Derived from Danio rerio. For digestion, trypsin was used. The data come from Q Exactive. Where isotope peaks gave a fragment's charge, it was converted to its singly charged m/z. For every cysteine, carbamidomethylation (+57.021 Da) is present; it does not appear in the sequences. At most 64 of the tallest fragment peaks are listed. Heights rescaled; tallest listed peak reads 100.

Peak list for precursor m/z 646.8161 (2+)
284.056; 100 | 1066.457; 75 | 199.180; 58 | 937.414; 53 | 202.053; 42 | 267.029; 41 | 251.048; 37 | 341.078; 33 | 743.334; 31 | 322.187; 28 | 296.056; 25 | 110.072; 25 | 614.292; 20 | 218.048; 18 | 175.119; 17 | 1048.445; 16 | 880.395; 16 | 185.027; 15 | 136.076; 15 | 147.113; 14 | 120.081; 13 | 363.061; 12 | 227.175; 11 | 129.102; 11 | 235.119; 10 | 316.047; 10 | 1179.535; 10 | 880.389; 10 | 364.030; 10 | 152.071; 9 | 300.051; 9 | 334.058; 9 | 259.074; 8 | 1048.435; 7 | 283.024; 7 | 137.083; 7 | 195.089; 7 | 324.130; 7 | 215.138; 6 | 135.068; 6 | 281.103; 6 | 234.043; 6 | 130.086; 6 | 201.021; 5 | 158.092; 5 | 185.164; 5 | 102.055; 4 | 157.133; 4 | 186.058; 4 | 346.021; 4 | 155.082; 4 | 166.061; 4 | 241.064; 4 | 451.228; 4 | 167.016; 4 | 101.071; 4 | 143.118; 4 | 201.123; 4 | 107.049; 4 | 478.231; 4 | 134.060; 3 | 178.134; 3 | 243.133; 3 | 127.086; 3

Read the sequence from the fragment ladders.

From precursor m/z 646.8161 and charge 2+, the neutral mass comes to 1291.618 Da.

y series from the C-terminal end, starting value H2O + H+ (19.018):
y1 175.119: +156.101 = R
y2 322.187: +147.068 = F
y3 451.228: +129.041 = E
y4 614.292: +163.064 = Y
y5 743.334: +129.042 = E
y6 880.395: +137.061 = H
y7 937.414: +57.019 = G
y8 1066.457: +129.043 = E
y9 1179.535: +113.078 = L/I
Final y -> MH+: 113.09 = L/I

The matching peptide is LIEGHEYEFR; 1291.620 Da is its calculated mass. These steps cannot tell L from I.

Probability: 0.99
Labelled peaks:
mz,ion
102.055,imm. E
110.072,imm. H
120.081,imm. F
136.076,imm. Y
158.092,y1-NH3
175.119,y1
195.089,int(GH)
199.180,a2
215.138,int(IE-CO)
227.175,b2
243.133,int(IE)
322.187,y2
324.130,int(EGH)
451.228,y3
614.292,y4
743.334,y5
880.395,y6
937.414,y7
1048.445,y8-H2O
1066.457,y8
1179.535,y9